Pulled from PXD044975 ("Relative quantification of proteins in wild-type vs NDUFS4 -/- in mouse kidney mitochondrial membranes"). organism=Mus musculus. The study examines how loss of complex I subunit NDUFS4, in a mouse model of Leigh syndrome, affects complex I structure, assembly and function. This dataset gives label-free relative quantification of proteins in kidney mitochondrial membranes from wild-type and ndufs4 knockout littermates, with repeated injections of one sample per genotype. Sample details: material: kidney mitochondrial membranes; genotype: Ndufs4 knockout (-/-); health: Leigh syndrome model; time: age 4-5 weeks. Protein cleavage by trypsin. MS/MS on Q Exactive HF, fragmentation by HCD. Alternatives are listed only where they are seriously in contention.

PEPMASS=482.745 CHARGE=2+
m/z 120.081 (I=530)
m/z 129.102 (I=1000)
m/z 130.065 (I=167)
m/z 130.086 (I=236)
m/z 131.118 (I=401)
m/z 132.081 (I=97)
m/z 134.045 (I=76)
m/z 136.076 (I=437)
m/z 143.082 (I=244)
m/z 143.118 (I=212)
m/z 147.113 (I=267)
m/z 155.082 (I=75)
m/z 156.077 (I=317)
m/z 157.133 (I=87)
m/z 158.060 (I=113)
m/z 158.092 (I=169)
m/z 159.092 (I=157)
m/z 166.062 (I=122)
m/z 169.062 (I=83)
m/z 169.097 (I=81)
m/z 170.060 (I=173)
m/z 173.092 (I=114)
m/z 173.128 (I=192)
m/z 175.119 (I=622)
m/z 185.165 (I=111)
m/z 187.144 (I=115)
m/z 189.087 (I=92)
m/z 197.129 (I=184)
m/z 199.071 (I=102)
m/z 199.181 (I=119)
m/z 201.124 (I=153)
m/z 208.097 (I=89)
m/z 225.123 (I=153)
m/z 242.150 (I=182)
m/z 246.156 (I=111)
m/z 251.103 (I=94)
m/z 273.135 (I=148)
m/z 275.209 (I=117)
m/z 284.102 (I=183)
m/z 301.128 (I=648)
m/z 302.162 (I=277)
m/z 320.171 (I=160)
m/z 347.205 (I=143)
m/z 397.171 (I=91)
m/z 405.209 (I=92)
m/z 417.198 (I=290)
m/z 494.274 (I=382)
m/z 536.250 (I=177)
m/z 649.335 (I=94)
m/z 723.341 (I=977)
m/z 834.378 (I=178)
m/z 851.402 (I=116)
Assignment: IQGGDFTAR (confidence 0.99)
Modifications: none
Formula: C41H65N13O14
Calculated mass: 963.4774 Da
Bonds covered: 6 of 8
Protein's organism: Mus musculus
Cleavage: one end was not made by the enzyme
Peaks accounted for: immonium F at 120.081 | y1-NH3 at 158.092 | y1 at 175.119 | b2-NH3 at 225.123 | b2 at 242.150 | y2 at 246.156 | y3 at 347.205 | y8-H2O++ at 417.198 | y4 at 494.274 | y7 at 723.341 | y8-NH3 at 834.378 | y8 at 851.402